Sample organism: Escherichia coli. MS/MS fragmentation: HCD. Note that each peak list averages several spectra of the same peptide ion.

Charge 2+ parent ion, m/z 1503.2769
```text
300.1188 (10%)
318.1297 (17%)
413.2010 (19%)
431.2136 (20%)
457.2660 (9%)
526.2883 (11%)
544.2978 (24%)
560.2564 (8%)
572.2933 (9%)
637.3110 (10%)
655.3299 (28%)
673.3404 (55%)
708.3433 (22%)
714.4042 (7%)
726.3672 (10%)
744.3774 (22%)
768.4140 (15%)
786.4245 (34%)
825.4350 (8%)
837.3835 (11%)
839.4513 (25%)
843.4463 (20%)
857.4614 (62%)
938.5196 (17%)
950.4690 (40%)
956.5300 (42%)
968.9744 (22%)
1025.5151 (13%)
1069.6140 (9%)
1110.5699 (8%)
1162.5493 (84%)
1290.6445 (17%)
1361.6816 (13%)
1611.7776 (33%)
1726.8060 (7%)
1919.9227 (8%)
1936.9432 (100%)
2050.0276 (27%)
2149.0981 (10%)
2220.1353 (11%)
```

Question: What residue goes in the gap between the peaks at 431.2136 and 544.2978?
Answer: Measured gap 113.0842 versus residue mass 113.0841: a match to leucine or isoleucine (L/I).

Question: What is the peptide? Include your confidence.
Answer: TDTLLEIAVLPLDSYAKPDIEANYQGR (almost certain, 99%)

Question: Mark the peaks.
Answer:
b3-H2O: 300.12
b3: 318.13
b4-H2O: 413.20
b4: 431.21
int. TLLE: 457.27
b5-H2O: 526.29
b5: 544.30
y5: 637.31
b6-H2O: 655.33
b6: 673.34
y6: 708.34
b7-H2O: 768.41
b7: 786.42
y7: 837.38
b8-H2O: 839.45
b8: 857.46
b9-H2O: 938.52
y8: 950.47
b9: 956.53
y17++: 968.97
y18++: 1025.52
b10: 1069.61
y20++: 1110.57
y10: 1162.55
y11: 1290.64
y12: 1361.68
y14: 1611.78
y15: 1726.81
y17-NH3: 1919.92
y17: 1936.94
y18: 2050.03
y19: 2149.10
y20: 2220.14

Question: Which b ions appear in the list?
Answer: b3, b4, b5, b6, b7, b8, b9 and b10.

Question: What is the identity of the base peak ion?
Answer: The signal at m/z 1936.9432 corresponds to y17, namely the last 17 residues (PLDSYAKPDIEANYQGR), charge 1+.

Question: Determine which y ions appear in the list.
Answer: y5, y6, y7, y8, y10, y11, y12, y14, y15, y17, y18, y19 and y20.